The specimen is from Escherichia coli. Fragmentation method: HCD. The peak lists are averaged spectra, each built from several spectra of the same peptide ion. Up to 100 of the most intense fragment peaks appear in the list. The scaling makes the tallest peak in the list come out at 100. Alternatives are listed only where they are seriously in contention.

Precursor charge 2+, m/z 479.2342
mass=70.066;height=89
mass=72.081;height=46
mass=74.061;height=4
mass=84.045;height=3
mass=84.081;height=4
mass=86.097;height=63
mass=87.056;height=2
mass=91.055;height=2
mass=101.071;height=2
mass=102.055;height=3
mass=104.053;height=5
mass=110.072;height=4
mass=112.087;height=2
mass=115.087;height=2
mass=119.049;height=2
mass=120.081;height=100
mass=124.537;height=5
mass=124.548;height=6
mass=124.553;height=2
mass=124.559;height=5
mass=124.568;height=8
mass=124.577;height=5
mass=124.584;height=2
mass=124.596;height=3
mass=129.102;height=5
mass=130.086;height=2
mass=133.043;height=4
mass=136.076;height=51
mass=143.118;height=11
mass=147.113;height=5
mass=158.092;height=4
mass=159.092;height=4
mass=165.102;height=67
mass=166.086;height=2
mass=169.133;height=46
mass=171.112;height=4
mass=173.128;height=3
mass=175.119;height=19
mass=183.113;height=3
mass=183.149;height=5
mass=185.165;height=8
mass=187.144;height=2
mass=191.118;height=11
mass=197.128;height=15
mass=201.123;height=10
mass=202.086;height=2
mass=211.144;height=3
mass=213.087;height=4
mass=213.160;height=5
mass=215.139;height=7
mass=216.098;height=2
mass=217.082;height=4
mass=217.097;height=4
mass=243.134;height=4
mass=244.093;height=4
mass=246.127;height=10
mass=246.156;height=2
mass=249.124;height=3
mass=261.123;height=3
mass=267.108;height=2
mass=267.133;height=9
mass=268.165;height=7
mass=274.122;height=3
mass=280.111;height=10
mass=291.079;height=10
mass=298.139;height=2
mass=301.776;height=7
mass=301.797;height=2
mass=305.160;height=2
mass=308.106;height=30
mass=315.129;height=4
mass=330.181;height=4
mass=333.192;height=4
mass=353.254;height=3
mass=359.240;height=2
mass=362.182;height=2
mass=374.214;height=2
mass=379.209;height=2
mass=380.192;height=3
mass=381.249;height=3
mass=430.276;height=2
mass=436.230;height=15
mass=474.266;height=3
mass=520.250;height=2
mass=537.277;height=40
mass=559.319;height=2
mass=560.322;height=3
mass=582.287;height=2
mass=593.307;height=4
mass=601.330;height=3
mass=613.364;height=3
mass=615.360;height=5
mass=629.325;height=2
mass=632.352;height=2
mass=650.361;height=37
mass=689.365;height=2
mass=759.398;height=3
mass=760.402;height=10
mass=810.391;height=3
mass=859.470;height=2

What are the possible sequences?
FC(+57.02)LTGGFR
Certainty: 99%

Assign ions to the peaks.
175.119 [y1] | 379.209 [y3] | 436.230 [y4] | 537.277 [y5] | 650.361 [y6] | 810.391 [y7] | 308.106 [b2] | 158.092 [y1-NH3] | 305.160 [y2-NH3] | 362.182 [y3-NH3] | 520.250 [y5-NH3] | 632.352 [y6-H2O] | 280.111 [a2] | 216.098 [int(TGG)] | 74.061 [imm(T)] | 86.097 [imm(L/I)] | 112.087 [imm(R-NH3)] | 120.081 [imm(F)] | 133.043 [imm(C(cam))]

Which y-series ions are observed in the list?
y1, y3, y4, y5, y6 and y7.

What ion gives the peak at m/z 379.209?
m/z 379.209: y3, the last 3 residues (GFR), charge 1+.

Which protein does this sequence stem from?
Thiosulfate transporter TsuA (tsuA, P33015), residues 24 to 31.